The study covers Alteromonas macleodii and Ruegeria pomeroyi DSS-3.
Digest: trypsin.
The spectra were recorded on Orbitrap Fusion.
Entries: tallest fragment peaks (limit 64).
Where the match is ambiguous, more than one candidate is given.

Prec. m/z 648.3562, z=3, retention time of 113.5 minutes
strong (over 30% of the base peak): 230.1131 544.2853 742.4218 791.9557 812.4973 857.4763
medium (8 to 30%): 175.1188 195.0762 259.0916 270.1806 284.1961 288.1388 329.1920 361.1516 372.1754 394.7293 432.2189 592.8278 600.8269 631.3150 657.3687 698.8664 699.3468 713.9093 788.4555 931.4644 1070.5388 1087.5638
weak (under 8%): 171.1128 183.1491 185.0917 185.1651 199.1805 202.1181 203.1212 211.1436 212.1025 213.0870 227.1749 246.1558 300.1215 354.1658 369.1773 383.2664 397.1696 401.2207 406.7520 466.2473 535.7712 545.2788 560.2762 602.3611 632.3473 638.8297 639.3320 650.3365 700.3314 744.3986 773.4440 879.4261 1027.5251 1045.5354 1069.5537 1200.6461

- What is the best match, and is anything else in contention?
  TQMVGLLLPSDFVGRPGR (0.99)

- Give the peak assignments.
  171.1128 -> int(GL); 175.1188 -> y1; 183.1491 -> int(LP-CO); 185.0917 -> int(PS); 199.1805 -> int(LL-CO); 202.1181 -> a2; 211.1436 -> int(LP); 212.1025 -> b2-H2O; 213.0870 -> b2-NH3; 227.1749 -> int(LL); 230.1131 -> b2; 270.1806 -> int(VGL); 284.1961 -> int(GLL); 288.1388 -> int(MVG); 329.1920 -> y3; 361.1516 -> b3; 383.2664 -> int(VGLL); 394.7293 -> y7 2+; 401.2207 -> int(MVGL); 535.7712 -> y10-NH3 2+; 544.2853 -> y10 2+; 600.8269 -> y11 2+; 657.3687 -> y12 2+; 713.9093 -> y13 2+; 742.4218 -> y14 2+; 788.4555 -> y7; 791.9557 -> y15 2+; 857.4763 -> y16 2+; 1069.5537 -> y10-H2O; 1070.5388 -> y10-NH3; 1087.5638 -> y10; 1200.6461 -> y11